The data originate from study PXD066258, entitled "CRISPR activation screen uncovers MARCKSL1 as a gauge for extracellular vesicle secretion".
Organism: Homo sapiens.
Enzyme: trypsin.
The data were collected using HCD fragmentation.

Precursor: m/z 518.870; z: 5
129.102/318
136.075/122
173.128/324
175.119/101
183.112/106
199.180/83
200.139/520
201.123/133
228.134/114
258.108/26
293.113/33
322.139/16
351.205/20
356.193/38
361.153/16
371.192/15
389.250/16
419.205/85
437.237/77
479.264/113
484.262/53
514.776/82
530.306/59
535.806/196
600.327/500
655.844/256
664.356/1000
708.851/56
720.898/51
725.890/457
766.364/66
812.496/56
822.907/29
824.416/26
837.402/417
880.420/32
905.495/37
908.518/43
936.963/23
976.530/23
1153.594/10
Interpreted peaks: y1 +R (175.119) | y3 +IT (389.250) | y7 (905.495) | y8 +A (976.530) | y12^2+ (708.851) | y13^2+ +D (766.364) | y14^2+ +L (822.907) | y15^2+ +D (880.420) | y16^2+ +I (936.963) | b9^2+ (530.306) | a2 (199.180) | imm. Y (136.075)
Candidates, best first:
- ILAKYEIDLDTSDHAHLEHITR, probability 90%
PTMs: none; Calculated mass: 2589.3187 Da; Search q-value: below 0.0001; Source protein: ATP-dependent 6-phosphofructokinase, muscle type (PFKM, P08237); Organism: Homo sapiens; Observed mass: 2589.314 Da